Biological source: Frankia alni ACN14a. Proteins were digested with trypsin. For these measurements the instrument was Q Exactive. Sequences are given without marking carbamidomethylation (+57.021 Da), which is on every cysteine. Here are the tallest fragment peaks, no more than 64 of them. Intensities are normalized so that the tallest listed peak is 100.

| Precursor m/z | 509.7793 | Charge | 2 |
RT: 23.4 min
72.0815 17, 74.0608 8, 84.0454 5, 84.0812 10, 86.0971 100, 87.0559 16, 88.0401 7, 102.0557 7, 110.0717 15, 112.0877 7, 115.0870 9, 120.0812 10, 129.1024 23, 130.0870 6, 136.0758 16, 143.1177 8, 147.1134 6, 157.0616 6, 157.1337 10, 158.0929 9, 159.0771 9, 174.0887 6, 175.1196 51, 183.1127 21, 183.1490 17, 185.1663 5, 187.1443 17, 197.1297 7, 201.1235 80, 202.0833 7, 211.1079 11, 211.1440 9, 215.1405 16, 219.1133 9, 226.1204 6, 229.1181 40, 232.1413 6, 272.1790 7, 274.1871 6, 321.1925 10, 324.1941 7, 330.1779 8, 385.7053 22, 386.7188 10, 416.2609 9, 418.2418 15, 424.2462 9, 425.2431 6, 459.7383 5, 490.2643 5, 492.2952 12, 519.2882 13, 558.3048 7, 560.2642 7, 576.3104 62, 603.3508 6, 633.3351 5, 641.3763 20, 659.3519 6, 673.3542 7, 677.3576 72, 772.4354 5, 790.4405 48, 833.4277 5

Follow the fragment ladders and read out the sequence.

The precursor's neutral mass is 1017.544 Da, given m/z 509.7793 and charge 2+.

y ladder as read from the C-terminus, with water plus a proton (19.018) as the base:
y1 175.1196: +156.1018 = R
y2 274.1871: +99.0675 = V
y4 418.2418: +144.0547 = possibly G + S
y5 519.2882: +101.0464 = T
y6 576.3104: +57.0222 = G
y7 677.3576: +101.0472 = T
y8 790.4405: +113.0829 = L/I
Difference between MH+ and the last y ion: 228.11 = possibly D + L/I, or E + V, or M + P

That gives (228.11 Da)LTGT(144.0547 Da)VR; these steps do not settle the rest. L = Leu or Ile.

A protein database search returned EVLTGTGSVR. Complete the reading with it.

EV weighs 228.111, for the gap of 228.11.
GS weighs 144.053, for the gap of 144.0547.
Whole peptide: calculated 1017.545 Da, measured 1017.544.

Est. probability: 99%
Annotated peaks: immonium V at 72.0815, immonium T at 74.0608, immonium E-H2O at 84.0454, immonium L/I at 86.0971, a1 at 102.0557, immonium R-NH3 at 112.0877, y1-NH3 at 158.0929, int. TG at 159.0771, y1 at 175.1196, int. LT-CO at 187.1443, int. LT-H2O at 197.1297, a2 at 201.1235, b2-H2O at 211.1079, int. LT at 215.1405, b2 at 229.1181, y2 at 274.1871, b3-H2O at 324.1941, y7-H2O²⁺ at 330.1779, y8-H2O²⁺ at 386.7188, y4 at 418.2418, b4-H2O at 425.2431, y5 at 519.2882, y6-H2O at 558.3048, y6 at 576.3104, y7-H2O at 659.3519, y7 at 677.3576, y8-H2O at 772.4354, y8 at 790.4405